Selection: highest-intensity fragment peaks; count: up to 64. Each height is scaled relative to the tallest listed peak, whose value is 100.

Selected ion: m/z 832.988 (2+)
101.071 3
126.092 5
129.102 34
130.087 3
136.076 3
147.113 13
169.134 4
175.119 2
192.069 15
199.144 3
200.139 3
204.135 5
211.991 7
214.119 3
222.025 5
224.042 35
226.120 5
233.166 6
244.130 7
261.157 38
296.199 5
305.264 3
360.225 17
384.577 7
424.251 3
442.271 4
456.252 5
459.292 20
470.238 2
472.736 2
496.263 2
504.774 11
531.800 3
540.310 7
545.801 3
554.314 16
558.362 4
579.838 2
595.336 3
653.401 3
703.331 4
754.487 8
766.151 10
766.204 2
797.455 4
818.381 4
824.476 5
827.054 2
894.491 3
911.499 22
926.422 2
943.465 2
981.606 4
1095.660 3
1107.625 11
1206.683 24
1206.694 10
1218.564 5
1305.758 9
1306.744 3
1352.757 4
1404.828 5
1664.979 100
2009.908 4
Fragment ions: 147.113 y1; 261.157 y2; 360.225 y3; 459.292 y4; 558.362 y5; 754.487 y7; 981.606 y9; 1095.660 y10; 1352.757 y12; 200.139 b2; 442.271 b4; 797.455 b7; 911.499 b8; 456.252 b8^2+; 504.774 b9^2+; 1107.625 b10; 554.314 b10^2+; 1206.683 b11; 1305.758 b12; 1404.828 b13; 129.102 y1-H2O; 130.087 y1-NH3; 244.130 y2-NH3; 296.199 b3-NH3; 424.251 b4-H2O; 496.263 b9-NH3^2+; 545.801 b10-NH3^2+; 595.336 b11-NH3^2+; 824.476 parent-NH3^2+; 1664.979 parent; 199.144 int(VV); 214.119 int(VN); 470.238 int(QNLN); 101.071 immonium Q
Proposed sequence: KALEQNLNPVVVVNK (confidence 0.99)
Mods: none | Chemical formula: C74H129N21O22 | Calculated monoisotopic mass: 1663.9621 Da | Backbone bonds with an ion: 13 of 14 | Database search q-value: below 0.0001 | Neutral mass: 1663.961 Da

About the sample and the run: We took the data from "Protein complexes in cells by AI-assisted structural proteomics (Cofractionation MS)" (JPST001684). The sample comes from Bacillus subtilis subsp. subtilis str. 168. Experimental condition: strain: 168. The peptides come from proteins digested with trypsin. The instrument was Q Exactive.